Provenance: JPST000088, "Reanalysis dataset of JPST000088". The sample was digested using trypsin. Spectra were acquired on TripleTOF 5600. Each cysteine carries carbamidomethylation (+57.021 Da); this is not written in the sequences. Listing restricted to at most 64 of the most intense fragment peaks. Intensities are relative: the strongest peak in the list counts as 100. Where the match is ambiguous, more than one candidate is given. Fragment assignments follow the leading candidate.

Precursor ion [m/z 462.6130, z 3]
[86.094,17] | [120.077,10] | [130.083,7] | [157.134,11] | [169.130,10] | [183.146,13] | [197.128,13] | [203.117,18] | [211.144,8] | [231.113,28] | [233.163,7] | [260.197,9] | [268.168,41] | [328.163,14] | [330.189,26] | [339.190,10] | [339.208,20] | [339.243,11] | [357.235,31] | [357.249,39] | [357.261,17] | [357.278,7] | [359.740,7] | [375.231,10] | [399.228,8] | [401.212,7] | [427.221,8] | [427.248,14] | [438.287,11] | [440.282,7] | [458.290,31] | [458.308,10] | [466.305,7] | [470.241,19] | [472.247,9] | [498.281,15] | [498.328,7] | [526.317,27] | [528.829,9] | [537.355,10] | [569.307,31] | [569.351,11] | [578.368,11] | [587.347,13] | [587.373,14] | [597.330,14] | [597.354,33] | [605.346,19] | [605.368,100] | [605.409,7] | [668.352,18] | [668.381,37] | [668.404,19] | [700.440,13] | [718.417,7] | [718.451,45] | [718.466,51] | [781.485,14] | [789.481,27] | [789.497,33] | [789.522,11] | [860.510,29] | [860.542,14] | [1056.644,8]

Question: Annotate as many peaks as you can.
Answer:
260.197  y2
357.249  y3
458.290  y4
605.368  y5
718.451  y6
789.481  y7
860.510  y8
1056.644  y10
528.829  y10^2
578.368  y11^2
231.113  b2
330.189  b3
597.354  b6
668.381  b7
440.282  y4-H2O
587.347  y5-H2O
700.440  y6-H2O
569.351  y11-H2O^2
203.117  a2
197.128  int(VP)
211.144  int(PL)
268.168  int(PVA)
86.094  Imm-L/I

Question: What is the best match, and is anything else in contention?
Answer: MVVPVAALFTPLK
Confidence: secure, 99%

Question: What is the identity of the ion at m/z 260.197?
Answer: The ion y2 accounts for m/z 260.197: the last 2 residues (LK), charge 1+.

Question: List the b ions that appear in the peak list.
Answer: b2, b3, b6 and b7.

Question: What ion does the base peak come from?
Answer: For m/z 605.368, the assignment is y5: the last 5 residues (FTPLK), charge 1+.

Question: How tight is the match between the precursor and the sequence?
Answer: Since the calculated m/z is 462.6124, the error works out to +1.4 ppm.